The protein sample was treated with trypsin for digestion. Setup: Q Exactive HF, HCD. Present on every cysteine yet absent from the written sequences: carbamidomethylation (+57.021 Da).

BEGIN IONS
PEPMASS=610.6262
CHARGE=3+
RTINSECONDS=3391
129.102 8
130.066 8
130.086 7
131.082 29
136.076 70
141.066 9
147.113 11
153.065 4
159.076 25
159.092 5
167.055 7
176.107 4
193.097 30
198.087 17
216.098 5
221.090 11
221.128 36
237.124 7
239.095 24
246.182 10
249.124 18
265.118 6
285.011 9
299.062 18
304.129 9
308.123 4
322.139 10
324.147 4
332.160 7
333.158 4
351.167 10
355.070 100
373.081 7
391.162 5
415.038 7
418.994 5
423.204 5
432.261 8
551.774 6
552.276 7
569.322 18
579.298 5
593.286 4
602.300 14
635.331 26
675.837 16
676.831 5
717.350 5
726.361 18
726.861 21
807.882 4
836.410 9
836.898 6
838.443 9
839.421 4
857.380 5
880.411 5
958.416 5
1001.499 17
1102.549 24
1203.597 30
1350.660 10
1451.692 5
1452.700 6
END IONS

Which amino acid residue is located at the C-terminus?
K = lysine.

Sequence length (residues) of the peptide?
15 residues in total.

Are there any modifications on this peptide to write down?
The answer is no.

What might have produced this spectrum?
ASGYTLTSYWMHWVK, 0.99

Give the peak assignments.
136.076 = imm Y; 131.082 = a2; 159.076 = b2; 726.861 = y11++ isotope; 569.322 = y4; 726.361 = y11++; 198.087 = b3-H2O; 675.837 = y10++; 147.113 = y1; 322.139 = int(GYT); 246.182 = y2; 1350.660 = y10; 141.066 = b2-H2O; 836.410 = y13++; 304.129 = int(GYT-H2O); 432.261 = y3; 129.102 = y1-H2O; 130.086 = y1-NH3; 1452.700 = y11 isotope; 159.092 = imm W; 717.350 = y11-H2O++; 1451.692 = y11; 216.098 = b3; 308.123 = int(SGY); 807.882 = y12++; 593.286 = b6

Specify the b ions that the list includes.
b2, b3 and b6.

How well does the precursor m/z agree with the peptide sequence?
The error is -2.1 ppm relative to the theoretical m/z of 610.6275.

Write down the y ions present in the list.
y1, y2, y3, y4, y10, y11, y12 and y13.